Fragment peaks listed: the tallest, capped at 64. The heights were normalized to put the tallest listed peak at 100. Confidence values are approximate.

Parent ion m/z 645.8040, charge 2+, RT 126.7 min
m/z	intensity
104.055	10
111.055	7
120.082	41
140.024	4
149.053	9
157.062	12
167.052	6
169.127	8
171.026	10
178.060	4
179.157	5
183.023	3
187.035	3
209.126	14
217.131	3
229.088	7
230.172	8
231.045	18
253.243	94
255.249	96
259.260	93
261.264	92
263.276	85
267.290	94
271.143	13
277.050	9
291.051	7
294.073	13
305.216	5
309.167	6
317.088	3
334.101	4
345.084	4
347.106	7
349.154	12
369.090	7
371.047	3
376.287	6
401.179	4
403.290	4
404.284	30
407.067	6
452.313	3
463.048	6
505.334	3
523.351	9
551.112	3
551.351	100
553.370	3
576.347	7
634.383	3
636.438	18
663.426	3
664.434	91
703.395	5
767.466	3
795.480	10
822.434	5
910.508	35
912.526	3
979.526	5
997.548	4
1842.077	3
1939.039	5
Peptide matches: {"(+304.21)-VFIMDSC(+57.02)D": 0.98}
Mods: a TMTpro tag on the N-terminus and carbamidomethylation on C7
Calculated monoisotopic mass: 1289.5957 Da
Error: -1.7 ppm
Intensity explained: 32%
Bonds covered: 6 of 7
Measured neutral mass: 1289.593 Da
Specificity: one end was not made by the enzyme
Order not fixed by the main ion series: C7-D8
Marked peaks:
104.055  imm. M
120.082  imm. F
294.073  y2
305.216  cleaved tag
376.287  a1
404.284  b1
523.351  a2
551.351  b2
636.438  a3
664.434  b3
795.480  b4
910.508  b5
979.526  b6-H2O
997.548  b6

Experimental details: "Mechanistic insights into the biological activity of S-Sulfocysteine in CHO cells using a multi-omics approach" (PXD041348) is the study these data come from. Sample from Cricetulus griseus. The sample: run type: fraction series; strain: CHO-K1 GS; material: cells; extract: tryptic peptides, high pH reversed-phase fraction; fraction: fraction 2. Digestion was done with trypsin. MS used: timsTOF Pro.